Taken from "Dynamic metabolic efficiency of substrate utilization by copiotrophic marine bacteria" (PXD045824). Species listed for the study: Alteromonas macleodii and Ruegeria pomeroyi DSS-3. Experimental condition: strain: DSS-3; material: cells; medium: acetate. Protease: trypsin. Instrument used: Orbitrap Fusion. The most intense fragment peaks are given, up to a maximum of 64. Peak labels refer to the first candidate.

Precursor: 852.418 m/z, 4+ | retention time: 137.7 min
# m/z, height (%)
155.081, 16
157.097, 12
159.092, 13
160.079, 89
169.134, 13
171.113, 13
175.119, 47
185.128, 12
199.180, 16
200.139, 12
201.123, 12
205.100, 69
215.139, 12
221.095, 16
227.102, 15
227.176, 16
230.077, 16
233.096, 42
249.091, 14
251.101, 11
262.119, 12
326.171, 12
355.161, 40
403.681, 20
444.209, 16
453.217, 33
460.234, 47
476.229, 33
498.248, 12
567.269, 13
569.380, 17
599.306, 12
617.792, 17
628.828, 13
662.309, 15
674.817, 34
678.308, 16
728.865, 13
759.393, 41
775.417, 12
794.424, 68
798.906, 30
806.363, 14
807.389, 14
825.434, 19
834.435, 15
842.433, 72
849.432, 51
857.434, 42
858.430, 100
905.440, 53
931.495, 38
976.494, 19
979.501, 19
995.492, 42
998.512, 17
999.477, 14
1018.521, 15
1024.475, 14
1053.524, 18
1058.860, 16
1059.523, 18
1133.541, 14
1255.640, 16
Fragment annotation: 175.119 = y1 +R; 476.229 = y4 +PGM[Oxidation]; 662.309 = y5 +W; 858.430 = y7 +PV; 995.492 = y8 +H; 498.248 = y8²⁺; 728.865 = y12²⁺; 857.434 = y15²⁺ +TGV; 1058.860 = y27³⁺; 233.096 = b2 +MT; 931.495 = y8-CH4SO; 825.434 = y15-CH4SO²⁺; 205.100 = a2; 355.161 = int(PEQ); 444.209 = int(IDTN); 806.363 = int(PEQWHQ); 159.092 = immonium W
Possible identities:
1. MTPEQWHQVIDTNLTGVFNTVHPVWPGM[Oxidation]R, very likely, 85%
Modified residues: oxidation on M28 | Elemental formula: C153H228N42O43S2 | From protein: Acetoacetyl-CoA reductase (phbB, Q5LXA9) | Residues: 94-122 | Protein's organism: Ruegeria pomeroyi | Order not fixed by the main ion series: M1-T2, P3-L14, T15-V17, F18-V21, P23-V24, P26-M28